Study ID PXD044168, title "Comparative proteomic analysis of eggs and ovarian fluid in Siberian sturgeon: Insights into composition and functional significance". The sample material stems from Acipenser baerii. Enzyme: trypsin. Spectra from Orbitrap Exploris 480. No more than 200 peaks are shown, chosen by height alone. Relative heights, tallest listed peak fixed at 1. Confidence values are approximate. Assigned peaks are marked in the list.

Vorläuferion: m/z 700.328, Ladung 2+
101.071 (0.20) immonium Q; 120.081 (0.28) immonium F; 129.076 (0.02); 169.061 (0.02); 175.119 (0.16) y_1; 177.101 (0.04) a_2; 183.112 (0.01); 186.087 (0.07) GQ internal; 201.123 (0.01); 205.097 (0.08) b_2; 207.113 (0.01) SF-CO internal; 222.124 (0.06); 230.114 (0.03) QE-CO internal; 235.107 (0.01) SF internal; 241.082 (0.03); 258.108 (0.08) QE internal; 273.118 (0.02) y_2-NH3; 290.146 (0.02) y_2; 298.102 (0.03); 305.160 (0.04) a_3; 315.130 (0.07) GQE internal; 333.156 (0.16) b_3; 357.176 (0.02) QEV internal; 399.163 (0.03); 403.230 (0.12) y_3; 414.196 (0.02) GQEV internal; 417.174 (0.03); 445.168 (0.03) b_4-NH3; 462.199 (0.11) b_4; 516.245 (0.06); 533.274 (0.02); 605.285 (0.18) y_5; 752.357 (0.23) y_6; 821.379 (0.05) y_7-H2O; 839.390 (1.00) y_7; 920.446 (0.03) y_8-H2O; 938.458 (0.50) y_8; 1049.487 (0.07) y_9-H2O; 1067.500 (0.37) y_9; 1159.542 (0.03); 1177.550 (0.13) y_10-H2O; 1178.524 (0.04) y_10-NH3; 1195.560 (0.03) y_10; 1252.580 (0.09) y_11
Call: FGQEVSFSDIDR
Conf.: very strong, 99%
Alternatives: nothing close
PTMs: none; Elemental formula: C61H90N16O22; Calculated mass: 1398.6416 Da; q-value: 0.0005; Precursor neutral mass: 1398.641 Da; Order taken from the database: S8-D9